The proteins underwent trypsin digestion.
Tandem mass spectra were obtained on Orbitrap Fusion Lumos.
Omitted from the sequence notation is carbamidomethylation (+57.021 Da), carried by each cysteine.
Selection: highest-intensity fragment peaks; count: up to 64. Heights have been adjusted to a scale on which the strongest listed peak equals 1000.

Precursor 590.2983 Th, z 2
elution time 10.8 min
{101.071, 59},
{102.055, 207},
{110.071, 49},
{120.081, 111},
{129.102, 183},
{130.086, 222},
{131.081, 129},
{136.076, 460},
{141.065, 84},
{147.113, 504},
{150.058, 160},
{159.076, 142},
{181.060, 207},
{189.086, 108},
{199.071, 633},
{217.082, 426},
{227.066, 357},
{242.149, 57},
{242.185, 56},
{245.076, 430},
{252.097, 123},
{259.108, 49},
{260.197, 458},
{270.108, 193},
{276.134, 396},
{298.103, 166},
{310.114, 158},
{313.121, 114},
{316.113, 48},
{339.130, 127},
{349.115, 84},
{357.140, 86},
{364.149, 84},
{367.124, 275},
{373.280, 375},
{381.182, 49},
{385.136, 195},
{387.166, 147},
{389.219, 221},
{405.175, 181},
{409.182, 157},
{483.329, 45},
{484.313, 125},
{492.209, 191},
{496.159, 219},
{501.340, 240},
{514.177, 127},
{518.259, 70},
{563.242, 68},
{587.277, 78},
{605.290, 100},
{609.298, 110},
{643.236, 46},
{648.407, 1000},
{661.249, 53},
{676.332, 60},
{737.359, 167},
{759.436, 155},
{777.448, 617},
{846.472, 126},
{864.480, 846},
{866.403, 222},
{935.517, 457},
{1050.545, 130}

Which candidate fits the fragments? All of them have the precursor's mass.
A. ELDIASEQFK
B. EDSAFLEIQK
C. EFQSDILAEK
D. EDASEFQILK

EDASEFQILK, option D.

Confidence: 0.99
Fragment annotation: y1 at 147.113 | y2 at 260.197 | y3 at 373.280 | y4 at 501.340 | y5 at 648.407 | y6 at 777.448 | y7 at 864.480 | y8 at 935.517 | y9 at 1050.545 | b2 at 245.076 | b3 at 316.113 | y1-18 at 129.102 | y1-17 at 130.086 | y2-18 at 242.185 | y4-18 at 483.329 | y4-17 at 484.313 | y6-18 at 759.436 | y7-18 at 846.472 | b2-18 at 227.066 | b3-18 at 298.103 | b4-18 at 385.136 | b5-18 at 514.177 | b6-18 at 661.249 | a1 at 102.055 | a2 at 217.082 | int AS-28 at 131.081 | int AS-18 at 141.065 | int AS at 159.076 | int QI at 242.149 | int FQ at 276.134 | int SEF at 364.149 | int EFQ-18 at 387.166 | int FQI at 389.219 | int EFQ at 405.175 | int SEFQ at 492.209 | int EFQI at 518.259 | imm. Q at 101.071 | imm. F at 120.081